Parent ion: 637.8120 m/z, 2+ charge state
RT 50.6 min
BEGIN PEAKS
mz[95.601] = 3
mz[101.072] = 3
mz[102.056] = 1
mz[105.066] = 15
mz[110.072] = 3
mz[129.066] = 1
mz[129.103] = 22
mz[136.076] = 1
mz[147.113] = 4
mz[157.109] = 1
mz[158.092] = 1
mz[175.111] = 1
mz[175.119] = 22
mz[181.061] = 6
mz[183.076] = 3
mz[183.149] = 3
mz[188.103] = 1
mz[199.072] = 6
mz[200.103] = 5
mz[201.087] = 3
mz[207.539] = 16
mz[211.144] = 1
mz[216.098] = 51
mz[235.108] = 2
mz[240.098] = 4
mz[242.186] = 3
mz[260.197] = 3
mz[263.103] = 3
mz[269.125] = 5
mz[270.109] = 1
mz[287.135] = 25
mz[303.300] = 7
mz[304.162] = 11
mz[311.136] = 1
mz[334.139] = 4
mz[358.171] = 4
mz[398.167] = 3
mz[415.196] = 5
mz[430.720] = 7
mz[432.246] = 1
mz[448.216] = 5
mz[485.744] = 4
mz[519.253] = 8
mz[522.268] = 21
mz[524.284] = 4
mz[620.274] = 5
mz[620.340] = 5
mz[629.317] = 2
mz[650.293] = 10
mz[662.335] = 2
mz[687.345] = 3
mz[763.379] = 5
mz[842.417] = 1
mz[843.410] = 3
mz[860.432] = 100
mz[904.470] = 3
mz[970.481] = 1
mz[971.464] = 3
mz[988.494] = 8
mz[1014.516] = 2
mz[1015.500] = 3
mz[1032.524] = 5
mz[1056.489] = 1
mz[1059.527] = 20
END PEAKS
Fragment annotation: 101.072 immonium Q; 129.066 int(AG); 157.109 y1-18; 158.092 y1-17; 175.119 y1; 183.149 int(PI-28); 188.103 a2; 199.072 b2-17; 200.103 int(QA); 211.144 int(PI); 216.098 b2; 269.125 b3-18; 270.109 b3-17; 287.135 b3; 398.167 b4-17; 415.196 b4; 430.720 y8^2; 448.216 y4; 485.744 y9-18^2; 519.253 y5; 650.293 y6; 763.379 y7; 842.417 y8-18; 843.410 y8-17; 860.432 y8; 970.481 y9-18; 971.464 y9-17; 988.494 y9; 1059.527 y10
Hits:
#1 SQAQPIMAGTDR, probability 99%
Chemical formula: C51H87N17O19S
Calculated monoisotopic mass: 1273.6085 Da
Matched intensity: 63%
Bond coverage: 8 of 11
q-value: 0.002
Protein match: Little elongation complex subunit 1 (Ice1, E9Q286)
Location: 1564-1575
Species: Mus musculus

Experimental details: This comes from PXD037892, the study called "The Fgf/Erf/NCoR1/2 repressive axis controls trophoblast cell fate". The sample under study is from Mus musculus. Enzyme: trypsin. Fragmentation type: HCD.